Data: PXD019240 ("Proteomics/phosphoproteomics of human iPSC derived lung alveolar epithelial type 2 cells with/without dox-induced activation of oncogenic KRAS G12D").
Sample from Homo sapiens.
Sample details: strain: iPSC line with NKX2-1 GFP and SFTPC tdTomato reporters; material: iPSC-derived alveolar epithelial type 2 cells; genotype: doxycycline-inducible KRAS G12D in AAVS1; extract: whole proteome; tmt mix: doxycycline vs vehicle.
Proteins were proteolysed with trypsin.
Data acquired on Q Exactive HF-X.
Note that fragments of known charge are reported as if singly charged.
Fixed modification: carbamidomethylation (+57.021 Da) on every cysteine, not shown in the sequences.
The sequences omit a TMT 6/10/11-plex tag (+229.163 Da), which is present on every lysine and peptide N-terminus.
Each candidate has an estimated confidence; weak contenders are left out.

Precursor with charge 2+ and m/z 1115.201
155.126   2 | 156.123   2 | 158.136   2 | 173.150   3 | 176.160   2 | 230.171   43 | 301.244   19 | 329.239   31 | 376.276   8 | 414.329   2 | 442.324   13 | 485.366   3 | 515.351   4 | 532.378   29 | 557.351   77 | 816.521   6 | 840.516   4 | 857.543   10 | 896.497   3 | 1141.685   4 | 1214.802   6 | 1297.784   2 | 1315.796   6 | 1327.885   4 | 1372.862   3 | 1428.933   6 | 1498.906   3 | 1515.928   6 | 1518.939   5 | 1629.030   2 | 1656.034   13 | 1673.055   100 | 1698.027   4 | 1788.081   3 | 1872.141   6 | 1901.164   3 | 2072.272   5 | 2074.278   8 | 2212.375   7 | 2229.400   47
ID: VLDPFTIKPLDRK, probability 99%
PTMs: only the fixed ones; Chemical formula: C96[13C]12H180N21[15N]3O25; Calculated mass: 2228.3865 Da; Matched intensity: 86%; Bonds covered: 9 of 12; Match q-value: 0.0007; Protein match: Transketolase (TKT, P29401); Position in protein: 531-543; Measured neutral mass: 2228.387 Da; Residues the ladder does not order: P4-F5, P9-D11
Marked peaks: 376.28: y1, 532.38: y2, 857.54: y5, 1214.80: y6, 1327.89: y7, 1428.93: y8, 1673.06: y10, 1788.08: y11, 1901.16: y12, 329.24: b1, 442.32: b2, 557.35: b3, 1372.86: b8, 1698.03: b11, 515.35: y2-NH3, 840.52: y5-NH3, 1656.03: y10-NH3, 301.24: a1, 414.33: a2, 2229.40: prec, 816.52: PFTIK internal, 230.17: intact tag